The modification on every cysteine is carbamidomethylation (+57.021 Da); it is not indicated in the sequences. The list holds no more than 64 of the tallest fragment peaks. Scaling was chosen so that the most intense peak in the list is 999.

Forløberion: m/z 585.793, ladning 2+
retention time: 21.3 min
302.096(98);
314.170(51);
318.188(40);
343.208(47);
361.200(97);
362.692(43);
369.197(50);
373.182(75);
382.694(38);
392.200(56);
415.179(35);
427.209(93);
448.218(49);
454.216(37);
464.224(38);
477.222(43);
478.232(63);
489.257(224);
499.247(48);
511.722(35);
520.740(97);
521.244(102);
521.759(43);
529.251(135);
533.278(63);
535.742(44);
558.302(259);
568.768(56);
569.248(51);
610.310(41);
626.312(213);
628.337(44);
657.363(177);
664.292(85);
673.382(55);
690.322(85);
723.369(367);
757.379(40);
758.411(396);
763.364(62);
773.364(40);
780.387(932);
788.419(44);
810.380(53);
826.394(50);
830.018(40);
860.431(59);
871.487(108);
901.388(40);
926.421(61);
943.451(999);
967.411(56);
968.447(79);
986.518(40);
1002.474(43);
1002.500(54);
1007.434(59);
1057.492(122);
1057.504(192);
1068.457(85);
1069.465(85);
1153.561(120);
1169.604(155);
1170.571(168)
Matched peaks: y2 (361.20), y3 (489.26), y4 (626.31), y5 (723.37), y6 (780.39), y7 (943.45), y8 (1057.49), y8^2 (529.25), b4 (448.22), b7 (810.38), y6-NH3 (763.36), y7-NH3 (926.42), y8-NH3^2 (520.74), b3-H2O (373.18), precursor (1170.57), y8-NH3^2 iso1 (521.24)
Hits: {"LNYGPHQWR": 0.99}
PTMs: none | Elemental formula: C54H75N17O13 | Calculated mass: 1169.5730 Da | Share of listed intensity explained: 51% | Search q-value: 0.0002 | Source protein: Beta-galactosidase (lacZ, Q8X685) | Species: Escherichia coli | Peptide ends: one end was not made by the enzyme

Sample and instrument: Organisms in this study: Saccharomyces cerevisiae and Escherichia coli str. K-12 substr. W3110. Sample conditions: extract: newly synthesised protein eluate (amino acid-blocked streptavidin beads). Proteolysis: trypsin. The mass spectrometer was Bruker Daltonics timsTOF series.